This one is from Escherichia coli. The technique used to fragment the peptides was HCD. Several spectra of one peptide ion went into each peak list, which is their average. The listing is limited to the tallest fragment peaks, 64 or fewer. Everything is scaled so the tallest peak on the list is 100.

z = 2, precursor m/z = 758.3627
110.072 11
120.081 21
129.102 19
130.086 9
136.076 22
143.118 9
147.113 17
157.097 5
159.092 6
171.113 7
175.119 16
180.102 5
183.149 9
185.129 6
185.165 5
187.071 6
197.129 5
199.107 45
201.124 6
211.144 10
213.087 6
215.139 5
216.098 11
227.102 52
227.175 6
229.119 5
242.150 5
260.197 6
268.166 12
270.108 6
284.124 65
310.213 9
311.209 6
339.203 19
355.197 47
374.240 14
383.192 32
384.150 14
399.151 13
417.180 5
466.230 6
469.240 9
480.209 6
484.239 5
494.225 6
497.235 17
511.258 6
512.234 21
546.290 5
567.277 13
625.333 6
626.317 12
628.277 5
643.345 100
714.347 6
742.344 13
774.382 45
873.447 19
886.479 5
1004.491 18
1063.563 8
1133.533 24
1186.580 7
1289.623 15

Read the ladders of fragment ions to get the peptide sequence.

The neutral mass of the precursor (m/z 758.3627, 2+) is 1514.711 Da.

y ladder, read from the C-terminal end, beginning with water plus a proton (19.018):
y1 147.113: +128.095 = K
y2 260.197: +113.084 = L/I
y3 374.240: +114.043 = N
y5 546.290: +172.050 = a mass that would fit D + G
y6 643.345: +97.055 = P
y7 774.382: +131.037 = M
y8 873.447: +99.065 = V
y9 1004.491: +131.044 = M
y10 1133.533: +129.042 = E
y 1289.623: +156.090 = a mass that would fit R, or G + V
Last y ion to MH+: 226.10 = a mass that would fit E + P

b-ion ladder, read starting at the N-terminus, from a single proton (1.007):
b2 227.102: +226.095 = a mass that would fit E + P
b3 284.124: +57.022 = G
b4 383.192: +99.068 = V
b5 512.234: +129.042 = E
b7 742.344: +230.110 = a mass that would fit E + T, or M + V

Partial sequence: (226.095 Da)GVEMVMP(172.050 Da)NLK. Leu and Ile weigh the same, so both are written L.

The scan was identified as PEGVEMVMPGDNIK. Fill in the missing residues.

226.095 = PE (calculated 226.095)
172.050 = GD (calculated 172.048)
Total: 1514.711 Da calculated, 1514.711 Da from the precursor.

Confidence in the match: firm
Labelled peaks:
147.113	y1
260.197	y2
374.240	y3
546.290	y5
643.345	y6
774.382	y7
873.447	y8
1004.491	y9
1133.533	y10
1289.623	y12
227.102	b2
284.124	b3
383.192	b4
512.234	b5
742.344	b7
129.102	y1-18
130.086	y1-17
625.333	y6-18
626.317	y6-17
494.225	b5-18
199.107	a2
355.197	a4
484.239	a5
714.347	a7
157.097	GV internal
187.071	EG internal
201.124	VE-28 internal
229.119	VE internal
270.108	PGD internal
384.150	PGDN internal
417.180	GVEM internal
497.235	PGDNI internal